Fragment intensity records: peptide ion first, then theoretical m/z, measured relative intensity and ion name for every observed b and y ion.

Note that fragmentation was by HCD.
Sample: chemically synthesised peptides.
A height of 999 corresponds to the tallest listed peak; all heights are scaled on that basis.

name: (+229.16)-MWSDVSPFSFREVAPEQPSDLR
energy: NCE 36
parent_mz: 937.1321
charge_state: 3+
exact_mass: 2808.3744
mz_values: [175.119, 288.203, 361.211, 547.290, 587.315, 634.322, 715.373, 749.349, 785.390, 848.417, 849.911, 889.447, 899.445, 934.964, 935.449, 937.973, 941.469, 981.489, 1012.506, 1031.024, 1048.011, 1111.574, 1112.041, 1132.053, 1179.571, 1225.093, 1240.617, 1261.597, 1266.603, 1318.139]
intensity_values: [200, 999, 240, 100, 80, 80, 140, 460, 60, 160, 80, 100, 180, 260, 440, 80, 300, 60, 240, 340, 280, 100, 200, 100, 100, 220, 120, 579, 60, 120]
label: ["y1", "y2", "b1", "b2", "y5", "b3", "y6", "b4", "b11++", "b5", "b12++", "y15++", "b13++", "b14++", "b6", "y16++", "y8", "y17++", "y9", "y18++", "b16++", "y10", "b17++", "y20++", "b8", "y21++", "y11", "b20++", "b9", "b21++"]

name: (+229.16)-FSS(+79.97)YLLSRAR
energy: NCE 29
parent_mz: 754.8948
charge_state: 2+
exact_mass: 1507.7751
mz_values: [175.119, 246.156, 377.239, 402.257, 464.271, 489.289, 602.373, 878.521, 907.416, 1020.500, 1045.519]
intensity_values: [979, 549, 999, 220, 719, 200, 210, 440, 180, 110, 100]
label: ["y1", "y2", "b1", "y3", "b2", "y4", "y5", "y7", "b5", "b6", "y8"]

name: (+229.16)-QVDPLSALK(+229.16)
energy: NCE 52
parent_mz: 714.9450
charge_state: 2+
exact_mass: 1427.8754
mz_values: [358.229, 376.276, 457.297, 489.360, 560.397, 572.324, 647.429, 669.377, 760.513, 782.461, 857.566, 869.493]
intensity_values: [999, 290, 170, 100, 60, 470, 60, 40, 20, 20, 40, 20]
label: ["b1", "y1", "b2", "y2", "y3", "b3", "y4", "b4", "y5", "b5", "y6", "b6"]

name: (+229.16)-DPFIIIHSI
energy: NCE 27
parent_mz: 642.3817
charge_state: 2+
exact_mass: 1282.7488
mz_values: [110.071, 219.134, 345.197, 356.193, 469.277, 533.318, 576.834, 582.361, 589.318, 702.402, 815.486, 928.570, 939.566]
intensity_values: [490, 50, 210, 749, 130, 949, 729, 40, 40, 290, 599, 999, 70]
label: ["Imm-H", "y2", "b1", "y3", "y4", "b7++", "b8++", "y5", "b3", "b4", "b5", "b6", "y8"]

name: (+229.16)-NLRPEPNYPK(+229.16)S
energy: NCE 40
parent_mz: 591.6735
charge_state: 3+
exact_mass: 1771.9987
mz_values: [106.050, 280.684, 307.203, 420.250, 457.297, 463.308, 467.763, 525.798, 560.361, 607.330, 613.398, 655.856, 723.424, 837.467, 839.494, 934.520, 1050.589, 1160.615, 1213.653]
intensity_values: [20, 110, 190, 619, 150, 190, 60, 290, 999, 110, 90, 90, 230, 80, 100, 280, 100, 90, 80]
label: ["y1", "y3++", "b3++", "b5++", "b2", "y2", "y6++", "b7++", "y3", "b8++", "b3", "b9++", "y4", "y5", "b5", "y6", "b7", "y8", "b8"]

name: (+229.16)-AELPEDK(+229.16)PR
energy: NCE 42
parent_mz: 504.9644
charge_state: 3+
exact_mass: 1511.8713
mz_values: [175.119, 272.172, 301.207, 315.218, 372.732, 430.250, 485.780, 542.322, 543.334, 606.843, 621.361, 629.430, 640.387, 744.457, 769.429, 873.499, 884.456, 970.552]
intensity_values: [400, 320, 250, 699, 230, 999, 320, 140, 709, 50, 150, 150, 30, 60, 70, 40, 320, 350]
label: ["y1", "y2", "b1", "y3++", "y4++", "b2", "y6++", "y7++", "b3", "y8++", "b7++", "y3", "b4", "y4", "b5", "y5", "b6", "y6"]

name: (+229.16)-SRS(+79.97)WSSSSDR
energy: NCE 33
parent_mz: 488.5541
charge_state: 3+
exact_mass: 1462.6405
mz_values: [175.119, 237.155, 320.654, 377.178, 457.210, 464.210, 551.242, 638.274, 645.272, 824.353]
intensity_values: [999, 360, 659, 90, 110, 230, 519, 420, 380, 350]
label: ["y1", "b2++", "b3++", "y3", "b5++", "y4", "y5", "y6", "b9++", "y7"]

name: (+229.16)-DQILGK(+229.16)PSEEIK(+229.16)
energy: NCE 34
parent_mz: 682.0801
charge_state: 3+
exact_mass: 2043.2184
mz_values: [345.197, 376.276, 466.269, 473.256, 489.360, 557.355, 586.340, 618.402, 644.897, 649.398, 673.408, 699.424, 713.919, 729.950, 756.445, 778.440, 786.492, 834.477, 834.982, 850.522, 931.530]
intensity_values: [939, 519, 150, 270, 240, 999, 290, 180, 60, 80, 400, 270, 190, 310, 140, 380, 170, 90, 90, 639, 889]
label: ["b1", "y1", "y6++", "b2", "y2", "b6++", "b3", "y3", "y7++", "b8++", "y8++", "b4", "b9++", "y9++", "b5", "b10++", "y10++", "y5", "b11++", "y11++", "y6"]

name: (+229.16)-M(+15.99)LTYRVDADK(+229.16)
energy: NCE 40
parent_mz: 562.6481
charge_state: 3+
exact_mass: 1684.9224
mz_values: [376.276, 377.206, 388.721, 455.755, 466.772, 490.290, 491.303, 505.289, 548.303, 562.340, 562.802, 591.337, 598.321, 598.827, 655.369, 677.367, 754.401, 776.435]
intensity_values: [999, 90, 10, 20, 40, 70, 360, 10, 699, 929, 20, 130, 20, 170, 220, 609, 20, 340]
label: ["y1", "b1", "y5++", "b5++", "y6++", "b2", "y2", "b6++", "y7++", "y3", "b7++", "b3", "b8++", "y8++", "y9++", "y4", "b4", "y5"]

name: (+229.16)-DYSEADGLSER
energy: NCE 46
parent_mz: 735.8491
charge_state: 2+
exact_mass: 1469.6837
mz_values: [175.119, 304.162, 345.197, 391.194, 508.260, 561.299, 595.292, 676.326, 724.335, 747.363, 795.372, 876.406, 910.399, 963.438, 967.421, 1126.501]
intensity_values: [999, 90, 789, 100, 260, 879, 270, 30, 470, 110, 130, 30, 350, 40, 220, 100]
label: ["y1", "y2", "b1", "y3", "b2", "y5", "b3", "y6", "b4", "y7", "b5", "y8", "b6", "y9", "b7", "y10"]

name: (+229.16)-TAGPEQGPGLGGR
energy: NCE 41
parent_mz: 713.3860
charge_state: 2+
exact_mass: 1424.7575
mz_values: [175.119, 232.140, 289.162, 307.174, 331.218, 402.255, 435.725, 459.276, 512.762, 556.329, 613.342, 685.372, 741.400, 813.430, 870.443, 967.505, 1024.526, 1095.554, 1137.610, 1194.632]
intensity_values: [440, 100, 250, 20, 999, 749, 160, 849, 20, 450, 519, 599, 629, 450, 739, 450, 849, 709, 40, 30]
label: ["y1", "y2", "y3", "y7++", "b1", "b2", "y9++", "b3", "y11++", "b4", "y7", "b5", "y8", "b6", "y9", "b8", "b9", "y12", "b10", "b11"]

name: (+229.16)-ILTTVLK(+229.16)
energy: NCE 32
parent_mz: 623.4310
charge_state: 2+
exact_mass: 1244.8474
mz_values: [343.254, 376.276, 456.338, 489.360, 557.386, 588.428, 658.434, 689.476, 757.502, 790.524, 870.586, 903.608]
intensity_values: [949, 440, 569, 410, 290, 220, 200, 390, 310, 669, 220, 999]
label: ["b1", "y1", "b2", "y2", "b3", "y3", "b4", "y4", "b5", "y5", "b6", "y6"]

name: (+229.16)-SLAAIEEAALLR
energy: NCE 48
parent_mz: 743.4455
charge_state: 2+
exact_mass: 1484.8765
mz_values: [175.119, 288.203, 317.202, 401.287, 430.286, 472.324, 501.323, 543.361, 572.361, 672.404, 685.445, 801.446, 814.487, 914.531, 943.530, 985.568, 1014.567, 1056.605, 1085.604, 1169.689, 1311.772]
intensity_values: [999, 150, 799, 70, 380, 60, 490, 220, 759, 90, 320, 30, 220, 30, 130, 30, 60, 40, 20, 20, 10]
label: ["y1", "y2", "b1", "y3", "b2", "y4", "b3", "y5", "b4", "y6", "b5", "y7", "b6", "y8", "b7", "y9", "b8", "y10", "b9", "y11", "b11"]